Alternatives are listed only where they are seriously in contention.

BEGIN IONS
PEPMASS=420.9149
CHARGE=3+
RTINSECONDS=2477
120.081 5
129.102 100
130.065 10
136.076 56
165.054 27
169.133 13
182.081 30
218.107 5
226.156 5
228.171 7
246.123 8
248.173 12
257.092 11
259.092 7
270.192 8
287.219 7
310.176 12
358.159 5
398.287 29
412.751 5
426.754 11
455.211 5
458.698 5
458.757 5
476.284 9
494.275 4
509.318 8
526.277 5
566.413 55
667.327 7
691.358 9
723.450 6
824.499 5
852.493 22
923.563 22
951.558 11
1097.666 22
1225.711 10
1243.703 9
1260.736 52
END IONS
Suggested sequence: RIKPVEEVKY
Confidence in the match: 0.99
Modified residues: none | Calculated mass: 1259.7238 Da | Matched intensity: 47% | Protein: Uncharacterized protein C1orf21 (C1orf21, Q9H246) | Residues: 35-44 | Measured neutral mass: 1259.723 Da
What each peak is: 136.076 (imm. Y) | 1260.736 (p) | 182.081 (y1) | 398.287 (b3) | 923.563 (a8) | 852.493 (b7) | 248.173 (b4^2) | 310.176 (y2) | 426.754 (b7^2) | 951.558 (b8) | 476.284 (b8^2) | 270.192 (b2) | 667.327 (y5) | 723.450 (b6) | 358.159 (VEE internal) | 455.211 (PVEE internal) | 824.499 (a7)

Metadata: Organism(s): Homo sapiens. Experimental condition: extract: MHC class I immunoprecipitated peptides. The peptides were not produced by a protease digestion step. Acquisition instrument: orbitrap.